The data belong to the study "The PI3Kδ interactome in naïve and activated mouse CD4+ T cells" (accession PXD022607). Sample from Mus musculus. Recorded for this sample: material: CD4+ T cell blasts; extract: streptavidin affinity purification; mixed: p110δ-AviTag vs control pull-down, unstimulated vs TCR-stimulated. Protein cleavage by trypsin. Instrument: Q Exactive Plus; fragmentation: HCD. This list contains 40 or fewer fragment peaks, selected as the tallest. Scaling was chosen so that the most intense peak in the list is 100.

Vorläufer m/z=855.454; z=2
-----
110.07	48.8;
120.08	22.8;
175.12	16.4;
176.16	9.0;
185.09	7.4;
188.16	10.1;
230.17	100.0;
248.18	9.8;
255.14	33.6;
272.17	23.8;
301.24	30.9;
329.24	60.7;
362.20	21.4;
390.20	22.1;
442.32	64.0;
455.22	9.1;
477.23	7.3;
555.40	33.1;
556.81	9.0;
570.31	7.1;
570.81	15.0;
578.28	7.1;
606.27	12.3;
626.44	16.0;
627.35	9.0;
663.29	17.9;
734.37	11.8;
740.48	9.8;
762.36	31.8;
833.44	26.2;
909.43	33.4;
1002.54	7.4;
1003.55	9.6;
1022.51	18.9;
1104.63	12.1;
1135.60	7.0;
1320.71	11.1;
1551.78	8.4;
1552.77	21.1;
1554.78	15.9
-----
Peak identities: 175.12: y1 +R, 272.17: y2 +P, 1104.63: y10, 1320.71: y12 +SE, 390.20: b1 +[TMT6plex]-C[Carbamidomethyl], 477.23: b2 +S, 606.27: b3 +E, 663.29: b4 +G, 762.36: b5 +V, 909.43: b6 +F, 1022.51: b7 +L, 1135.60: b8 +L, 255.14: y2-NH3, 362.20: a1, 578.28: a3, 734.37: a5, 120.08: F immonium, 230.17: cleaved tag
Leading candidate: [TMT6plex]-C[Carbamidomethyl]SEGVFLLTTTPR (confidence 99%)
Mods: a TMT 6/10/11-plex tag on the N-terminus and carbamidomethylation on C1
Elemental formula: C72[13C]4H125N18[15N]O23S
Calculated mass: 1708.9021 Da
Explained intensity: 48%
Backbone bonds with an ion: 10 of 12
Taxon: Mus musculus